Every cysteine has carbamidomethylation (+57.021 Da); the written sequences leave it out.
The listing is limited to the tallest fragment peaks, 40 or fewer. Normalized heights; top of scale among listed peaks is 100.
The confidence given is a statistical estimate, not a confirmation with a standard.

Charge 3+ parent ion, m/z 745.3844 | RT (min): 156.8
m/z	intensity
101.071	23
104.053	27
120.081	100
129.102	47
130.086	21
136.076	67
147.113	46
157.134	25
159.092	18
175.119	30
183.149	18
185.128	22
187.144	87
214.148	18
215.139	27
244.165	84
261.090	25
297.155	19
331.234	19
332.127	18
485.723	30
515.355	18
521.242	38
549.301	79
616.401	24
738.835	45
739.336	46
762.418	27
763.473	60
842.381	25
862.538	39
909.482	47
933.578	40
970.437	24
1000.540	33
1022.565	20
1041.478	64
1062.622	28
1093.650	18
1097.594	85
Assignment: SM[+15.9949]TGHALGAAGAMEAVFTALAIK
Probability: 0.99
Not ruled out: none close
PTMs: oxidation on M2 | Chemical formula: C97H160N26O30S2 | Theoretical neutral mass: 2233.1235 Da | Error: +3.5 ppm | Share of listed intensity explained: 52% | Backbone bonds with an ion: 12 of 22 | Observed mass: 2233.131 Da
Matched peaks: immonium M at 104.05, immonium F at 120.08, y1-18 at 129.10, y1-17 at 130.09, y1 at 147.11, internal AL-28 at 157.13, internal AL at 185.13, y4-17^2+ at 214.15, internal ME at 261.09, y3 at 331.23, internal AME at 332.13, b11^2+ at 485.72, y5 at 515.36, b12^2+ at 521.24, y6 at 616.40, y7 at 763.47, b9 at 842.38, y8 at 862.54, y9 at 933.58, b11 at 970.44, y21^2+ at 1000.54, b12 at 1041.48, y10 at 1062.62

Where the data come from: Protein digestion was performed with trypsin.